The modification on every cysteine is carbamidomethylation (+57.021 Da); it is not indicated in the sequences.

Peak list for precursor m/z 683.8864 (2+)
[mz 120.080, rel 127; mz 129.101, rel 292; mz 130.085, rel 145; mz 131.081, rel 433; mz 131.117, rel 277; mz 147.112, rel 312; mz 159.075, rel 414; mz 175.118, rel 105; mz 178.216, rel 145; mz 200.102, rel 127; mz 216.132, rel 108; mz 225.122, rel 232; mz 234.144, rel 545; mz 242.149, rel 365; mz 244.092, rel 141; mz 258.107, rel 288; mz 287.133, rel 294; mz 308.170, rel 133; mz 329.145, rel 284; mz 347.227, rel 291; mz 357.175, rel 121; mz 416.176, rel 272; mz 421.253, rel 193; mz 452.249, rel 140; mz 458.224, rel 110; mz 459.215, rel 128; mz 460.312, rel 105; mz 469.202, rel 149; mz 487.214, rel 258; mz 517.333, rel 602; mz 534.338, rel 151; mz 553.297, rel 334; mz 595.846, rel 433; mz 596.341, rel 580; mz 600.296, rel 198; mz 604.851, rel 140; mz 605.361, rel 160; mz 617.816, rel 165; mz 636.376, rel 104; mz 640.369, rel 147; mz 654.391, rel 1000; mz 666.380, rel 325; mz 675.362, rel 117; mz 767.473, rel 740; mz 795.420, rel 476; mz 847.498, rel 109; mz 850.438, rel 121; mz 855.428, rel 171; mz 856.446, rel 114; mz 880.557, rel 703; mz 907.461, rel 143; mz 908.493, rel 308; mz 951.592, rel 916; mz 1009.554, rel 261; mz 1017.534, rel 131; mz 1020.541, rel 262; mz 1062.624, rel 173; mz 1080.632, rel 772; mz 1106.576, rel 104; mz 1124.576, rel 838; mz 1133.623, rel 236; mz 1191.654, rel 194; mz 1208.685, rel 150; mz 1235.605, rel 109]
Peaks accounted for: 147.112 y1 +K; 234.144 y2 +S; 347.227 y3 +L; 460.312 y4 +L; 517.333 y5 +G; 654.391 y6 +H; 767.473 y7 +L; 880.557 y8 +L; 951.592 y9 +A; 1080.632 y10 +E; 1208.685 y11 +Q; 604.851 y11++; 640.369 y12++ +A; 159.075 b2 +SA; 287.133 b3 +Q; 416.176 b4 +E; 487.214 b5 +A; 600.296 b6 +L; 850.438 b8 +LH; 907.461 b9 +G; 1020.541 b10 +L; 1133.623 b11 +L; 129.101 y1-H2O; 130.085 y1-NH3; 216.132 y2-H2O; 636.376 y6-H2O; 1062.624 y10-H2O; 595.846 y11-H2O++; 596.341 y11-NH3++; 469.202 b5-H2O; 131.081 a2; 459.215 a5; 200.102 int AQ; 258.107 int QE; 308.170 int LHG; 329.145 int AQE; 421.253 int LLHG
Likeliest peptide: SAQEALLHGLLSK - very high
Mods: none; Formula: C60H103N17O19; Monoisotopic mass: 1365.7616 Da; Mass error: -2.5 ppm; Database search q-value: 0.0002; Source protein: Enoyl-CoA hydratase domain-containing protein 3, mitochondrial (ECHDC3, Q96DC8); Organism: Homo sapiens; Termini: one end was not made by the enzyme; Order not fixed by the main ion series: none

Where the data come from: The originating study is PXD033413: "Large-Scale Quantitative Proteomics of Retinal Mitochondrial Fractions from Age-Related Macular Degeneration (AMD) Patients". The sample was taken from Homo sapiens. Recorded for this sample: material: retinal pigment epithelium, organelle-enriched fraction; clinical group: early AMD (Minnesota Grading System stage 2). Enzymatic digestion was performed using trypsin. Spectrometer: Orbitrap Fusion Lumos.